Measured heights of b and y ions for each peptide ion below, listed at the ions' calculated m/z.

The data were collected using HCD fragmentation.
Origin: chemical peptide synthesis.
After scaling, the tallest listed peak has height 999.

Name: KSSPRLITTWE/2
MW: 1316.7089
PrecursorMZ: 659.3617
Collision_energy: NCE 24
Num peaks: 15
148.060 342 y1
216.134 111 b2
334.140 500 y2
435.187 111 y3
442.272 40 b8(2+)
492.795 217 b9(2+)
536.235 75 y4
585.835 999 b10(2+)
782.488 213 b7
883.536 132 b8
984.584 422 b9
1015.557 144 y8
1102.589 195 y9
1170.663 129 b10
1189.621 434 y10

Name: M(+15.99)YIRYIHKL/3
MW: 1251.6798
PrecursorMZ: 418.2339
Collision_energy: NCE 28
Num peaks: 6
132.102 562 y1
260.197 563 y2
415.256 436 y6(2+)
471.798 999 y7(2+)
553.329 683 y8(2+)
856.439 314 b6

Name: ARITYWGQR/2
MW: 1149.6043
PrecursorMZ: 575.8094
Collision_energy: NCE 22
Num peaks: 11
175.119 655 y1
228.146 578 b2
360.199 210 y3
540.291 213 y8(2+)
546.278 672 y4
605.341 358 b5
709.342 204 y5
791.420 417 b6
810.389 413 y6
923.473 999 y7
976.500 631 b8

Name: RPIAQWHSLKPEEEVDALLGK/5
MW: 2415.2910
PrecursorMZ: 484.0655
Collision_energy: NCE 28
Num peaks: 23
147.113 227 y1
159.113 61 y3(2+)
204.134 562 y2
215.655 121 y4(2+)
251.173 29 y5(2+)
317.218 999 y3
430.302 281 y4
445.243 95 b7(2+)
488.759 59 b8(2+)
501.340 137 y5
524.948 51 b13(3+)
545.301 33 b9(2+)
567.962 427 b14(3+)
600.985 276 b15(3+)
609.349 53 b10(2+)
616.366 77 y6
639.327 900 b16(3+)
663.006 398 b17(3+)
752.420 60 b6
786.918 41 b13(2+)
851.439 118 b14(2+)
958.487 44 b16(2+)
994.005 45 b17(2+)